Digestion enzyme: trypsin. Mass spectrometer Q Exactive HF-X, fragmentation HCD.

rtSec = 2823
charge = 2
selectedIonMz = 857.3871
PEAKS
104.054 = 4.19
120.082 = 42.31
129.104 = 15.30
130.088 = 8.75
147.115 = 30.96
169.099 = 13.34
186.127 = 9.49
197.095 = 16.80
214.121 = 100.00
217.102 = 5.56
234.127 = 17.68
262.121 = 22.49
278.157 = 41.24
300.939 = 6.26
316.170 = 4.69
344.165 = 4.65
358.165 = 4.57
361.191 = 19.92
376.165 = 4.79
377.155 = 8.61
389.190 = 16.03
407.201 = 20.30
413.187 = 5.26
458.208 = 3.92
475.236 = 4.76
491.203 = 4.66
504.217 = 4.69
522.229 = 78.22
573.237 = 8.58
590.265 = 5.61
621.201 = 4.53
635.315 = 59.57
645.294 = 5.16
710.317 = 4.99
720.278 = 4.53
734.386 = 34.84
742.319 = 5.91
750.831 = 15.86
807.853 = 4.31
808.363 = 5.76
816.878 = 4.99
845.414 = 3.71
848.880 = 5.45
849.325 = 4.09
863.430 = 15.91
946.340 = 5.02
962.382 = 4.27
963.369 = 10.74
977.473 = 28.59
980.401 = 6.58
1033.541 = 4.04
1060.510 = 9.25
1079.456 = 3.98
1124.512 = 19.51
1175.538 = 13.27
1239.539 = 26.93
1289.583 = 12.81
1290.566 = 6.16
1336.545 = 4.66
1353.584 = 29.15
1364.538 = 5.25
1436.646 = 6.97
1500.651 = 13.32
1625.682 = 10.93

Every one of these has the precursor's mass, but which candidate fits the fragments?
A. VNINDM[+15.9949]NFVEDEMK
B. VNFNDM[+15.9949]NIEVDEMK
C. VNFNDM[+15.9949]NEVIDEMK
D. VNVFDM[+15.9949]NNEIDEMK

C = VNFNDM[+15.9949]NEVIDEMK. Matched b and y fragment ions: 8 for A, 16 for B, 19 for C and 10 for D.

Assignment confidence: very high, 99%
Marked peaks: b2 = 214.121; y4 = 522.229; y5 = 635.315; F immonium = 120.082; y2 = 278.157; y6 = 734.386; y1 = 147.115; y11 = 1353.584; y8 = 977.473; y10 = 1239.539; internal-NF = 262.121; y3 = 407.201; b3 = 361.191; y9 = 1124.512; internal-NF-CO = 234.127; b2-NH3 = 197.095; y3-H2O = 389.190; y7 = 863.430; y12 2+ = 750.831; y1-H2O = 129.104; y12 = 1500.651; y10-CH4SO = 1175.538; y11-CH4SO = 1289.583; b8-NH3 = 963.369; a2 = 186.127; y9-CH4SO = 1060.510; y1-NH3 = 130.088; b5-NH3 = 573.237; y12-CH4SO = 1436.646; y12-NH3 2+ = 742.319; b5 = 590.265; p-NH3 2+ = 848.880; internal-NFN = 376.165; b4 = 475.236; y4-H2O = 504.217; y11-NH3 = 1336.545; b3-NH3 = 344.165; internal-IDE = 358.165; b6-NH3 = 720.278; y13 2+ = 807.853; b8-H2O = 962.382; M immonium = 104.054; b9 = 1079.456; b4-NH3 = 458.208; y7-H2O = 845.414